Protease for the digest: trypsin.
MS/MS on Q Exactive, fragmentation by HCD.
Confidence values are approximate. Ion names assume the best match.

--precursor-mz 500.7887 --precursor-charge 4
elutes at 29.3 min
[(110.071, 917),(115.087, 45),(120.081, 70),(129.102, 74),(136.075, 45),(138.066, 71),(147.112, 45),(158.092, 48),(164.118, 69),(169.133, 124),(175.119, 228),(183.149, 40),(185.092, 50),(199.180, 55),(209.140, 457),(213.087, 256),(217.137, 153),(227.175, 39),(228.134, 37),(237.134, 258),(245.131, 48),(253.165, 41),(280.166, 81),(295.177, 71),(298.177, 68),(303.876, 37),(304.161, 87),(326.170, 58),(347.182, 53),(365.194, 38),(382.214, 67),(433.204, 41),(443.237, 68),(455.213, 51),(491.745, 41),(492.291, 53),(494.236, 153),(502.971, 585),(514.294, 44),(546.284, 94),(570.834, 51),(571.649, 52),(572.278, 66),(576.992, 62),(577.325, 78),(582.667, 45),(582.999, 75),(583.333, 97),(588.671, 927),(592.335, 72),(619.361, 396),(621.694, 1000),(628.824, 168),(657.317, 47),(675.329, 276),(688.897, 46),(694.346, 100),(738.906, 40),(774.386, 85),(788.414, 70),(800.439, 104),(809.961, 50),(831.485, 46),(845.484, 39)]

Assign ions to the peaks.
y1 175.119, y4 492.291, y5(2+) 295.177, y7 800.439, y9(2+) 514.294, y10(2+) 570.834, y11(2+) 619.361, y13(3+) 502.971, y15(3+) 588.671, y16(3+) 621.694, b2 237.134, b3 365.194, b4 494.236, b5(2+) 304.161, b6(2+) 382.214, b15(3+) 571.649, y1-NH3 158.092, y12-NH3(2+) 688.897, y14-NH3(2+) 809.961, b3-H2O 347.182, b10-NH3(2+) 592.335, a2 209.140, int. VQ 228.134, immonium H 110.071, immonium F 120.081

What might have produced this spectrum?
1) HVQELRPIARPNPGFLR [99%]

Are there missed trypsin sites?
None were missed.

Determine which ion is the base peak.
m/z 621.694 is labelled y16(3+), which refers to the last 16 residues (VQELRPIARPNPGFLR), charge 3+.

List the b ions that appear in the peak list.
b2, b3, b4, b5, b6 and b15.